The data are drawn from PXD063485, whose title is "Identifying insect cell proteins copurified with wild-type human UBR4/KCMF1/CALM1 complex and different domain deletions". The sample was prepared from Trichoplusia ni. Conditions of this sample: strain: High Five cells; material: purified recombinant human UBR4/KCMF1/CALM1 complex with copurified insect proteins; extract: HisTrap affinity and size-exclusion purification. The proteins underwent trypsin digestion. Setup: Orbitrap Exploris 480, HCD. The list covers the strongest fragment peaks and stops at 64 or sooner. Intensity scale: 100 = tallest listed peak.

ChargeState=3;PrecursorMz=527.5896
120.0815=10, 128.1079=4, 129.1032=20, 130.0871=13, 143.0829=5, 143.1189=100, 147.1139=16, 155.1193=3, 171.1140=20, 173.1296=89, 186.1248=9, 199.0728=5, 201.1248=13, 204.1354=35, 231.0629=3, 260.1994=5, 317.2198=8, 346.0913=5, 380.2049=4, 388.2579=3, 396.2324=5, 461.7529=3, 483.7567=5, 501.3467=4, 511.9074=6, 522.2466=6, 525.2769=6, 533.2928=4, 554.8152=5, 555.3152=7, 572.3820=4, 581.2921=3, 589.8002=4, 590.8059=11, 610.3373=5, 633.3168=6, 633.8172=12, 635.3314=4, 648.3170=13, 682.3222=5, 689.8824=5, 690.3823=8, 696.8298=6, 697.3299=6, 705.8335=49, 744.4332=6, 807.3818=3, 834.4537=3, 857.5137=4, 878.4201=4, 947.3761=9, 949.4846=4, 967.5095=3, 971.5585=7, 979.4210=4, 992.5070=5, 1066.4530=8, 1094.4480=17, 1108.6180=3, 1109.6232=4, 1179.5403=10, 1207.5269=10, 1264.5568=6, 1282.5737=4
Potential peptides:
1) GLDDDVDRSSGFLGK, probability 0.99
Modified residues: none; Elemental formula: C66H105N19O26; Precursor error: -0.5 ppm; Share of listed intensity explained: 51%; Bond coverage: 8 of 14; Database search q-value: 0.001; From protein: BET1 homolog (LOC113498446, A0A7E5W1R8); Species: Trichoplusia ni; Order not shown by the fragments: G1-L2, D7-F12
What each peak is: Imm-F 120.0815 | y1-H2O 129.1032 | y1-NH3 130.0871 | a2 143.1189 | y1 147.1139 | b2 171.1140 | y2-H2O 186.1248 | y2 204.1354 | int(DD) 231.0629 | y3 317.2198 | int(DDD) 346.0913 | y9^2 483.7567 | y10^2 533.2928 | y11^2 590.8059 | y12^2 648.3170 | y13-H2O^2 696.8298 | y13-H2O^2+i 697.3299 | y13^2 705.8335 | y8-NH3 834.4537 | y9-NH3 949.4846 | b12 1264.5568